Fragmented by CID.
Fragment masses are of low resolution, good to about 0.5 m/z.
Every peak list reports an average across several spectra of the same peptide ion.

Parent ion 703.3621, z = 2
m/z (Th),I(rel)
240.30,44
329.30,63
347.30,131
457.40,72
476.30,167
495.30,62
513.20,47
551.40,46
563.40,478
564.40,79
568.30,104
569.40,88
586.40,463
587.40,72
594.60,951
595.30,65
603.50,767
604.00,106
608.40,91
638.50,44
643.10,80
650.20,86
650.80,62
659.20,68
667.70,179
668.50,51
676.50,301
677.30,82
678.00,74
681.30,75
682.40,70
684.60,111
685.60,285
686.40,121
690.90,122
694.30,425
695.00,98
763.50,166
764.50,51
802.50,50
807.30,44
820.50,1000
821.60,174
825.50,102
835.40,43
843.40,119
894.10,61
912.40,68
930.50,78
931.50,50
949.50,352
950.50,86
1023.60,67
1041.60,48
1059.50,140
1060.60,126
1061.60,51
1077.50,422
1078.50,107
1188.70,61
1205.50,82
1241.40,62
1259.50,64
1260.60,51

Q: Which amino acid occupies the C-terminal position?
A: Lysine, K.

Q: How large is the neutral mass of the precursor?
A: That works out to 1404.710 Da: (m/z − 1.00728) × 2.

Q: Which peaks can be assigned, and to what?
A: 347.30 y3 +SLK | 476.30 y4 +E | 563.40 y5 +S | 676.50 y6 +L | 763.50 y7 +S | 820.50 y8 +G | 949.50 y9 +E | 1077.50 y10 +Q | 603.50 y11(2+) +Q | 457.40 b4 | 586.40 b5 +E | 843.40 b8 +GSL | 930.50 b9 +S | 1059.50 b10 +E | 802.50 y8-18 | 1188.70 y11-17 | 594.60 y11-18(2+) | 568.30 b5-18 | 825.50 b8-18 | 912.40 b9-18 | 1041.60 b10-18 | 694.30 prec-18(2+) | 564.40 y5 M+1 | 587.40 b5 M+1 | 764.50 y7 M+1 | 821.60 y8 M+1 | 950.50 y9 M+1 | 1078.50 y10 M+1

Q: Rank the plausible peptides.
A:
- SIQQEGSLSESLK | 99%

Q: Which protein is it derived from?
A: Myosin type-2 heavy chain 1 (myo2, Q9USI6), residues 1022 to 1034.

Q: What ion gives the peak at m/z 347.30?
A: That peak, m/z 347.30, is y3: the last 3 residues (SLK), charge 1+.

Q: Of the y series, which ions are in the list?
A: y3, y4, y5, y6, y7, y8, y9, y10 and y11.